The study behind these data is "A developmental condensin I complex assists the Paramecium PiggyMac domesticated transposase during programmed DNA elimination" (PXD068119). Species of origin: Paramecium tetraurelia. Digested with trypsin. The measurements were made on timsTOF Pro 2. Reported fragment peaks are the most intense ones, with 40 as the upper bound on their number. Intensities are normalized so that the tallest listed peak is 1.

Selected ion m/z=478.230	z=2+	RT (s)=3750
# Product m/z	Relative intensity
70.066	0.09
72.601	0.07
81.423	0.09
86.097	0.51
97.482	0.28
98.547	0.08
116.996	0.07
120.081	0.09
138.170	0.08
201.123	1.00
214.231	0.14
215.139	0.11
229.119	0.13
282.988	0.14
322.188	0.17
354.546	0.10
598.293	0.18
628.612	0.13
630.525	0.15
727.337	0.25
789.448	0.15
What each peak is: y2 +FR at 322.188, y4 +FE at 598.293, y5 +E at 727.337, b2 +DL at 229.119, a2 at 201.123, imm. L/I at 86.097, imm. F at 120.081
Interpretation: DLEFEFR - 0.90
Modified residues: none
Molecular formula: C44H62N10O14
Explained intensity: 58%